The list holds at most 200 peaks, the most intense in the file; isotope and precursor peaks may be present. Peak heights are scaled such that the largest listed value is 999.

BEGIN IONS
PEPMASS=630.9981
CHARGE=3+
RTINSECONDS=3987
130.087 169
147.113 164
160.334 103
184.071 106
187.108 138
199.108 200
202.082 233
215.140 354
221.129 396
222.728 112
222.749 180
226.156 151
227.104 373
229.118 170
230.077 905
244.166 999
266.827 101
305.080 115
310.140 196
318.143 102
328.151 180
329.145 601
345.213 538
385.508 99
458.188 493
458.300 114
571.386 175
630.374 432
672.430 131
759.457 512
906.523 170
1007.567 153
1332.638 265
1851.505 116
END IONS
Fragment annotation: y1 +K at 147.113 | y2 +P at 244.166 | y3 +T at 345.213 | y4 +I at 458.300 | y5 +I at 571.386 | y6 +T at 672.430 | y7 +S at 759.457 | y8 +F at 906.523 | y9 +T at 1007.567 | b2 +ND at 230.077 | b3 +V at 329.145 | b4 +E at 458.188 | y1-NH3 at 130.087 | y2-H2O at 226.156 | a2 at 202.082 | internal TP at 199.108 | internal TI at 215.140 | internal PE at 227.104 | internal VE at 229.118 | internal PET-H2O at 310.140 | internal PET at 328.151
Putative peptide: NDVEISPETFSTIITPK
Posterior probability: 0.99
Modified residues: none
Monoisotopic mass: 1889.9622 Da
Error: +5.4 ppm
Share of listed intensity explained: 76%
Bond coverage: 12 of 16
Organism: Sordaria macrospora
Measured neutral mass: 1889.972 Da

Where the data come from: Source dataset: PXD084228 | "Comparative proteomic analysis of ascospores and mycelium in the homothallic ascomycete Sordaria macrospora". Biological source: Sordaria macrospora. Sample details: genotype: wild type; medium: SWG medium. The proteins had been digested by trypsin. Measured on Q Exactive HF (HCD).